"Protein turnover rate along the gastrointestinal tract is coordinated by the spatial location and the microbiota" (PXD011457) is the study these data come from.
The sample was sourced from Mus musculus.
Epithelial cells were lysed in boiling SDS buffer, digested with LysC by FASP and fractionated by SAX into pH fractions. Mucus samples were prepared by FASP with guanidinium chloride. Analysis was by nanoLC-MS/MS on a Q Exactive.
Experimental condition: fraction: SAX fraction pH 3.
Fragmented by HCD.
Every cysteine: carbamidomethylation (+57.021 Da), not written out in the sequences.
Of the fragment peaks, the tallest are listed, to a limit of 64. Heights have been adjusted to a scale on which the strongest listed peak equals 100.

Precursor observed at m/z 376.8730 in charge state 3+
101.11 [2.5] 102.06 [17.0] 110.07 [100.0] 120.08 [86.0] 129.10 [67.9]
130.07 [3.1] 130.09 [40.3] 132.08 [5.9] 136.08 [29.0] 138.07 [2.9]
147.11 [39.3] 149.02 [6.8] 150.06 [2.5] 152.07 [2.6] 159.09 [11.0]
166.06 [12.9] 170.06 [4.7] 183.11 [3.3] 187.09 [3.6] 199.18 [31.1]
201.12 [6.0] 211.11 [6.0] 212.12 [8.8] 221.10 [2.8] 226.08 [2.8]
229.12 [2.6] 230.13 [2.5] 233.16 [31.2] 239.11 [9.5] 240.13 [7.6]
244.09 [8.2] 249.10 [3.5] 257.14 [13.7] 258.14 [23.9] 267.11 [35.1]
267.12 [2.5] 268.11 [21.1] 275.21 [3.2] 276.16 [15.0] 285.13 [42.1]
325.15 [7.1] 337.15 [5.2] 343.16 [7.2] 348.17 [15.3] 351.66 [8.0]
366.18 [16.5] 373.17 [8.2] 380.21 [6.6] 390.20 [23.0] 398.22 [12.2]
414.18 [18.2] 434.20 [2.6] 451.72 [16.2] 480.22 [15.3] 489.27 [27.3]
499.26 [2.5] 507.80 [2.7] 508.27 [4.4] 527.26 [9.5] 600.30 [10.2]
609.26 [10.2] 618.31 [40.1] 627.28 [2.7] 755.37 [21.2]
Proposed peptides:
1. ILFHEVNEK (prob. 99%)
Modifications: none
Formula: C52H81N13O15
Precursor mass error: -0.3 ppm
Matched intensity: 80%
Bonds covered: 8 of 8
Protein: Mixed lineage kinase domain-like protein (Mlkl, Q9D2Y4)
Position in protein: 95-103
Taxon: Mus musculus
Observed mass: 1127.597 Da
Stretches of unproven order: none
Matched peaks: 101.11 (Imm-K); 102.06 (Imm-E); 110.07 (Imm-H); 120.08 (Imm-F); 129.10 (y1-H2O); 130.09 (y1-NH3); 147.11 (y1); 187.09 (y3-NH3^2); 199.18 (a2); 201.12 (int EV-CO); 211.11 (int EV-H2O); 226.08 (int NE-H2O); 229.12 (int EV); 239.11 (int HE-CO); 244.09 (int NE); 249.10 (int HE-H2O); 257.14 (int FH-CO); 258.14 (y2-H2O); 267.11 (int HE); 276.16 (y2); 285.13 (int FH); 325.15 (int EVN-H2O); 343.16 (int EVN); 348.17 (int HEV-H2O); 366.18 (int HEV); 373.17 (y3-NH3); 390.20 (y3); 398.22 (int LFH); 414.18 (int FHE); 451.72 (y7^2); 480.22 (int HEVN); 489.27 (y4); 508.27 (y8^2); 527.26 (int LFHE); 600.30 (y5-H2O); 618.31 (y5); 755.37 (y6)